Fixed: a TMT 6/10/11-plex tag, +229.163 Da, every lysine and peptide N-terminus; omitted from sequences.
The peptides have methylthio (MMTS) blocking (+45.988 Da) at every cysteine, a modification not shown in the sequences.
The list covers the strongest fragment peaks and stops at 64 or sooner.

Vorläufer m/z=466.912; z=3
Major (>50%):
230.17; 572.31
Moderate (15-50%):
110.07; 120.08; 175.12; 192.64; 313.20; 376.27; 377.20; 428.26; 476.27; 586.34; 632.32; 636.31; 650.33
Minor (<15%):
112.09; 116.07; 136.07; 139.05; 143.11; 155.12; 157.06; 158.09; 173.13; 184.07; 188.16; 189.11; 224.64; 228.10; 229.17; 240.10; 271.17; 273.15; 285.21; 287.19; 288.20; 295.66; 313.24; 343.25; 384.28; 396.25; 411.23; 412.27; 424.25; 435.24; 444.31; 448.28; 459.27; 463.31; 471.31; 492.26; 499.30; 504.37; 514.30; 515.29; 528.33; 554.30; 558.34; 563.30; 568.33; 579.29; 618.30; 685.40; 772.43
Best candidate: M[Oxidation]VSSLGSGM[Oxidation]IR
Confidence: 99%
Not ruled out: none
Bond coverage: 10 of 10; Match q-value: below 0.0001; Residues the ladder does not order: none
Annotation: tag ion = 230.17, y6-CH4SO = 572.31, y6 = 636.31, b1 = 377.20, b4 = 650.33, y1 = 175.12, b2 = 476.27, b4-H2O = 632.32, b4-CH4SO = 586.34, y4-CH4SO = 428.26, y5-CH4SO = 515.29, b3-CH4SO = 499.30, b2-CH4SO = 412.27, y5 = 579.29, b3 = 563.30, a2 = 448.28, y1-NH3 = 158.09, y2 = 288.20, y4 = 492.26, y7-CH4SO = 685.40, y8-CH4SO = 772.43, y2-NH3 = 271.17, R-NH3 immonium = 112.09, y3 = 435.24, y6-H2O = 618.30

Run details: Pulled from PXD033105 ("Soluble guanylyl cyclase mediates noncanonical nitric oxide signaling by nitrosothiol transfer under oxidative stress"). The study covers Mus musculus and Rattus norvegicus. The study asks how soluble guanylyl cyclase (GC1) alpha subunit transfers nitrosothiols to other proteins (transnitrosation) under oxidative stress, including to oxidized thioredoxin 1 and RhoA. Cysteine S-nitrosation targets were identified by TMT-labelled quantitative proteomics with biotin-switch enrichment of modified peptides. Proteins were proteolysed with trypsin. Spectra were acquired on Q Exactive HF.